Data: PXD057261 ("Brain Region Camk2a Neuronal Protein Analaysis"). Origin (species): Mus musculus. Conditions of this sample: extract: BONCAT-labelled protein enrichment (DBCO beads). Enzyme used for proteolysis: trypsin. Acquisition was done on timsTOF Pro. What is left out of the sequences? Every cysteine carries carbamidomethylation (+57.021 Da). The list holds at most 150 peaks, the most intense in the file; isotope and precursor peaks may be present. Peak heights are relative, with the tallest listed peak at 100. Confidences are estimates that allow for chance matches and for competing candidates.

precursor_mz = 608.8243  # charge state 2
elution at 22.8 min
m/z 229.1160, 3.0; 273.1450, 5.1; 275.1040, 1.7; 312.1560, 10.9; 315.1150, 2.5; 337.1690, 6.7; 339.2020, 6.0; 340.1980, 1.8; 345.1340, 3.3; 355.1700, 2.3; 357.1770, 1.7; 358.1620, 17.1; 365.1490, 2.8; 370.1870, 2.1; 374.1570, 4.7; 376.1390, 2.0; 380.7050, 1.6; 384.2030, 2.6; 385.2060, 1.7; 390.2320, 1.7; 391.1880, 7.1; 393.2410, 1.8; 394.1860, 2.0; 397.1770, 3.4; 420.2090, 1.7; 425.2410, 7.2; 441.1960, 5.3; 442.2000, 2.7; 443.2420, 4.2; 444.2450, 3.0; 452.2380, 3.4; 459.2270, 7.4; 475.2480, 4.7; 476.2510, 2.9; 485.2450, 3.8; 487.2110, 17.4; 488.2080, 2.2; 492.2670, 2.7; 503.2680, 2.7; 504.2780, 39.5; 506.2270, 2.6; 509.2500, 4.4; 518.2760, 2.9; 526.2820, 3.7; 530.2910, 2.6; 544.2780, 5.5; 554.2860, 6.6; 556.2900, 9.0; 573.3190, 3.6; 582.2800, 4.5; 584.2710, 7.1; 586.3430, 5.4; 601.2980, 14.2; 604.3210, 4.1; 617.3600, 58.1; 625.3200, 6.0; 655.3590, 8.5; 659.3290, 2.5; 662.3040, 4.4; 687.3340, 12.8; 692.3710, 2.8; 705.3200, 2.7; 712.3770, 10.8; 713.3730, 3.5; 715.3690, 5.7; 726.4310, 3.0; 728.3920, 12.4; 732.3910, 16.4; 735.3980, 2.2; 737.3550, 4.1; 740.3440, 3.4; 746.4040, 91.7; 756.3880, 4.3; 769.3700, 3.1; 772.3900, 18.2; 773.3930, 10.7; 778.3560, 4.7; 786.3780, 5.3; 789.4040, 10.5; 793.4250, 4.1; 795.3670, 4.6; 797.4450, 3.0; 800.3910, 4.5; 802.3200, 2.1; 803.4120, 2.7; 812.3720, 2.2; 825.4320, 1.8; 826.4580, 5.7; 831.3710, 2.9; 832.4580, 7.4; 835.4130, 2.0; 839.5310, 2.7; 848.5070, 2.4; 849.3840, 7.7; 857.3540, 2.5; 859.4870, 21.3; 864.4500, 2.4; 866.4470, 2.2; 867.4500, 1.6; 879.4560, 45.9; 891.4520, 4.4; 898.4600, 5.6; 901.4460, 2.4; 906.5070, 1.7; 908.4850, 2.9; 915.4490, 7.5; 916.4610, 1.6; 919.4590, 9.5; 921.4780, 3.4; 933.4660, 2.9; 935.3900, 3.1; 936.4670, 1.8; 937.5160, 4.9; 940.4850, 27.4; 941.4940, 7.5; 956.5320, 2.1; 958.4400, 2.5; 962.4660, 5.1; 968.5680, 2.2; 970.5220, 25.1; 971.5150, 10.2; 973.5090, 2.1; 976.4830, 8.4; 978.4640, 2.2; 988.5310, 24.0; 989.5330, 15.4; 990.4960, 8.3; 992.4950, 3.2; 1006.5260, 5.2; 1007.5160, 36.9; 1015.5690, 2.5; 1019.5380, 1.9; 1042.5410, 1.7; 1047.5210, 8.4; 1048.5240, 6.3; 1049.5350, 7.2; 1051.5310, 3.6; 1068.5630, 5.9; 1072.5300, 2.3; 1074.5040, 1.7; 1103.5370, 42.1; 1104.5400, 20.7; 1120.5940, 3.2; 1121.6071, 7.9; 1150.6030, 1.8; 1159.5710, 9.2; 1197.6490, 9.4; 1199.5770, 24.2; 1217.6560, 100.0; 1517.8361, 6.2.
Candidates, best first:
* IDT[Formyl]IEIITDR (90%)
Error: -0.5 ppm
Intensity explained: 32%
Bonds covered: 8 of 9
From protein: Heterogeneous nuclear ribonucleoproteins A2/B1 (Hnrnpa2b1, O88569)
Protein positions: 138-147
Precursor neutral mass: 1215.634 Da
Fragment assignments: b2 (229.12), b3 (358.16), y3 (391.19), y4 (504.28), b5-H2O (582.28), y5 (617.36), y6-H2O (728.39), y6 (746.40), b7 (826.46), y7 (859.49), y8-H2O (970.52), y8 (988.53), y8 isotope (989.53), b9 (1042.54), y9 (1103.54), y9 isotope (1104.54)